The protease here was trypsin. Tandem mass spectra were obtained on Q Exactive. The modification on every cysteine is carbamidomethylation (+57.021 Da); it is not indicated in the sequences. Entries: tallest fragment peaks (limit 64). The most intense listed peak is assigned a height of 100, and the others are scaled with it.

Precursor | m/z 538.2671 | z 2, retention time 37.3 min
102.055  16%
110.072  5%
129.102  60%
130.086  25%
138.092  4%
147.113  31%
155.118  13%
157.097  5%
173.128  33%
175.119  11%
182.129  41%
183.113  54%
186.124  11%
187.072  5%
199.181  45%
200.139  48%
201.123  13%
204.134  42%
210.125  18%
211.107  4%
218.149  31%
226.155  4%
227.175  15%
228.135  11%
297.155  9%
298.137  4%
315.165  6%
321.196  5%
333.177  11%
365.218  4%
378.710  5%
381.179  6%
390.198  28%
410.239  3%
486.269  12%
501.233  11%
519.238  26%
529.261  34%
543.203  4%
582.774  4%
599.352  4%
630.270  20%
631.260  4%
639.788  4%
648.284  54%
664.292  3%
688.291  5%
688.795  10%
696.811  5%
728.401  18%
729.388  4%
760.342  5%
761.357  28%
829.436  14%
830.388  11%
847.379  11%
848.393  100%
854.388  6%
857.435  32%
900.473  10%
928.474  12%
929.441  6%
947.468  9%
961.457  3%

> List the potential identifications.
QVSIEEGEGK
Conf.: near certain, 99%

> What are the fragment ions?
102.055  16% Imm-E
110.072  5% ?
129.102  60% y1-H2O
130.086  25% y1-NH3
138.092  4% ?
147.113  31% y1
155.118  13% ?
157.097  5% ?
173.128  33% int SI-CO
175.119  11% ?
182.129  41% ?
183.113  54% int SI-H2O
186.124  11% y2-H2O
187.072  5% int EG
199.181  45% ?
200.139  48% a2
201.123  13% int SI
204.134  42% y2
210.125  18% b2-H2O
211.107  4% b2-NH3
218.149  31% ?
226.155  4% ?
227.175  15% ?
228.135  11% b2
297.155  9% b3-H2O
298.137  4% b3-NH3
315.165  6% b3
321.196  5% ?
333.177  11% y3
365.218  4% ?
378.710  5% ?
381.179  6% ?
390.198  28% y4
410.239  3% b4-H2O
486.269  12% ?
501.233  11% y5-H2O
519.238  26% y5
529.261  34% p-H2O^2
543.203  4% ?
582.774  4% ?
599.352  4% ?
630.270  20% y6-H2O
631.260  4% y6-NH3
639.788  4% ?
648.284  54% y6
664.292  3% ?
688.291  5% ?
688.795  10% ?
696.811  5% ?
728.401  18% ?
729.388  4% ?
760.342  5% ?
761.357  28% ?
829.436  14% ?
830.388  11% y8-H2O
847.379  11% ?
848.393  100% y8
854.388  6% b8-H2O
857.435  32% ?
900.473  10% ?
928.474  12% ?
929.441  6% ?
947.468  9% y9
961.457  3% ?

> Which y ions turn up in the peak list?
y1, y2, y3, y4, y5, y6, y8 and y9.

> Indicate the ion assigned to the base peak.
The annotation at m/z 848.393 is y8, which stands for the last 8 residues (SIEEGEGK), charge 1+.

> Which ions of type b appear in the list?
b2 and b3.